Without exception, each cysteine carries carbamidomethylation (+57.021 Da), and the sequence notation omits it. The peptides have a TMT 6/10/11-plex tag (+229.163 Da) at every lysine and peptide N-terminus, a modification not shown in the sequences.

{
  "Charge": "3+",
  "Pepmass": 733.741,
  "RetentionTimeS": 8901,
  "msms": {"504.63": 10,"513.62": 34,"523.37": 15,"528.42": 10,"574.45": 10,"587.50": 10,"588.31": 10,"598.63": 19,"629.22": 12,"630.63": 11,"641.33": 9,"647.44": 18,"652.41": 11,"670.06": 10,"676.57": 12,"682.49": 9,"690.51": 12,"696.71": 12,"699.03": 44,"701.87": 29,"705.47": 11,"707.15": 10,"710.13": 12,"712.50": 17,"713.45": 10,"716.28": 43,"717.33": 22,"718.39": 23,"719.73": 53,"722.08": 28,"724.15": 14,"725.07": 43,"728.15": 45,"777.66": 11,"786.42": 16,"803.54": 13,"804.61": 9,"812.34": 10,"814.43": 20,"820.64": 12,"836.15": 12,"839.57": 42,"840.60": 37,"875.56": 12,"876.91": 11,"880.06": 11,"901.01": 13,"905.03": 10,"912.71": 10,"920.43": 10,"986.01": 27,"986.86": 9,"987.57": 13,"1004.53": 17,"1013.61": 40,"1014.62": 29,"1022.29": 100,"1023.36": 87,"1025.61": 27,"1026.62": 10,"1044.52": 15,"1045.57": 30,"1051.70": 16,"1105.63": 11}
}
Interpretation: GLQTPLWIGLASEEGSRR (0.90)
Modifications: only the fixed ones; Formula: C94[13C]4H160N27[15N]O29; Calculated mass: 2198.2011 Da; Matched intensity: 17%; Cleavages seen: 5 of 17; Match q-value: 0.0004; Taxon: Mus musculus; Observed mass: 2198.201 Da
Assignments:
728.15 precursor-H2O³⁺
725.07 b12-H2O²⁺
839.57 b6
1025.61 b7
598.63 b9²⁺
1004.53 y9
690.51 b11²⁺
528.42 b3
1026.62 b7 isotope

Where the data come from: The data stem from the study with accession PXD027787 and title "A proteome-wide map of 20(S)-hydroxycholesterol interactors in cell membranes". Organism: Mus musculus. Biotinylated probe pulldowns from NIH3T3 cell lysates; on-bead reduction, alkylation and trypsin digestion; C18 stage-tip desalting; TMT6/TMT10 labelling or label-free; Orbitrap Eclipse with real-time search and Q Exactive HF. Conditions of this sample: strain: NIH3T3; material: cell lysate; extract: biotinylated 20(S)-hydroxycholesterol probe pulldown; method: TMT6plex labelling, real-time search. Cleavage enzyme: trypsin. Fragmentation mode: CID. Fragment m/z values are accurate only to about 0.5.